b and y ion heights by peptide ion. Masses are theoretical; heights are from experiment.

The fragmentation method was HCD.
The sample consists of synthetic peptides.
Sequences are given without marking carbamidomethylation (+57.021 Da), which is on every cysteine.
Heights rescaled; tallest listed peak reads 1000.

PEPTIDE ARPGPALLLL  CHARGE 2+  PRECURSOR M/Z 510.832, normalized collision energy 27
132.102 [70] = y1
228.146 [40] = b2
245.186 [260] = y2
332.200 [130] = b7^2
358.270 [10] = y3
388.742 [480] = b8^2
445.285 [240] = b9^2
550.310 [40] = b6
663.394 [380] = b7
776.478 [1000] = b8
793.518 [60] = y8
889.562 [200] = b9

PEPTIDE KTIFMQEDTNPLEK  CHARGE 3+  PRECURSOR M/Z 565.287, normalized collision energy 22
147.113 [170] = y1
230.150 [70] = b2
243.650 [110] = y4^2
276.155 [140] = y2
300.671 [50] = y5^2
311.175 [110] = b5^2
343.234 [330] = b3
351.195 [120] = y6^2
375.204 [280] = b6^2
389.239 [30] = y3
408.709 [100] = y7^2
439.726 [200] = b7^2
473.230 [70] = y8^2
486.292 [740] = y4
490.302 [870] = b4
497.239 [170] = b8^2
537.259 [270] = y9^2
547.763 [210] = b9^2
600.335 [430] = y5
602.779 [170] = y10^2
604.784 [70] = b10^2
621.343 [1000] = b5
653.311 [60] = b11^2
676.314 [160] = y11^2
701.383 [590] = y6
709.853 [20] = b12^2
732.856 [30] = y12^2
749.401 [400] = b6
774.374 [60] = b13^2
816.410 [920] = y7
878.444 [130] = b7
945.452 [810] = y8
993.471 [90] = b8
1073.511 [80] = y9
1094.519 [40] = b9
1208.562 [50] = b10

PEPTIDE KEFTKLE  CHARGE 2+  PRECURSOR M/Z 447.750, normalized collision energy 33
148.060 [1000] = y1
258.145 [125] = b2
261.145 [542] = y2
374.224 [125] = b6^2
389.239 [667] = y3
405.213 [125] = b3
506.261 [375] = b4
634.356 [542] = b5
637.356 [583] = y5
766.398 [458] = y6